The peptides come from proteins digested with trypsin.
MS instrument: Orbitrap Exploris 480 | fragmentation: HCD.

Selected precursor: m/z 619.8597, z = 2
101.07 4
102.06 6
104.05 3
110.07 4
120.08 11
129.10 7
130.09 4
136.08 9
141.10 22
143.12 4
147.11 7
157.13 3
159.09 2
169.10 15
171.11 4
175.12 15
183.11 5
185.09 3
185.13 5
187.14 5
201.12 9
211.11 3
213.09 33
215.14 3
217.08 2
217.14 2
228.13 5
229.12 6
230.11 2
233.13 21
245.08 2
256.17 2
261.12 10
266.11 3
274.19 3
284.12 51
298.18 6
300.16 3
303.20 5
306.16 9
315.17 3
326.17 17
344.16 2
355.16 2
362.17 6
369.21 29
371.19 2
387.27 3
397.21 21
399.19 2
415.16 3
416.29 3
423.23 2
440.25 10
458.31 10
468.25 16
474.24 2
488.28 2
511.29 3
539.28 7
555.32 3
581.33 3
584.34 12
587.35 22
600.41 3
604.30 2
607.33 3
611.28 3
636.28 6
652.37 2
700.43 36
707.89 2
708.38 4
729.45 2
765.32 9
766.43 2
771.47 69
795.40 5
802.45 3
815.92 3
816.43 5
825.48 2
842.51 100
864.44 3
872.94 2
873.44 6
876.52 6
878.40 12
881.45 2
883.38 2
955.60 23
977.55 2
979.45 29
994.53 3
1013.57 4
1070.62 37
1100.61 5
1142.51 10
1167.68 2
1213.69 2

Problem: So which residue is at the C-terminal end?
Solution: Arginine (R).

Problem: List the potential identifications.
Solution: APDIAALEALVR
Assignment confidence: very strong, 99%

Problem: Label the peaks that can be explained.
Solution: 842.51 y8, 771.47 y7, 284.12 b3, 1070.62 y10, 700.43 y6, 213.09 PD internal, 369.21 a4, 955.60 y9, 587.35 y5, 141.10 a2, 397.21 b4, 326.17 PDI internal, 468.25 b5, 175.12 y1, 169.10 b2, 584.34 y11(2+), 440.25 a5, 458.31 y4, 201.12 DI-CO internal, 539.28 b6, 229.12 DI internal, 102.06 Imm-E, 185.13 IA internal, 387.27 y3, 581.33 PDIAAL internal, 266.11 b3-H2O, 511.29 a6, 274.19 y2, 185.09 PD-CO internal, 157.13 IA-CO internal, 300.16 DIA internal, 256.17 IAA internal, 825.48 y8-NH3, 1167.68 y11, 371.19 DIAA internal, 652.37 b7

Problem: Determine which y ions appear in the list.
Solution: y1, y2, y3, y4, y5, y6, y7, y8, y9, y10 and y11.

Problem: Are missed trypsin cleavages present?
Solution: No missed cleavages.

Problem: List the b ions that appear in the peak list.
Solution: b2, b3, b4, b5, b6 and b7.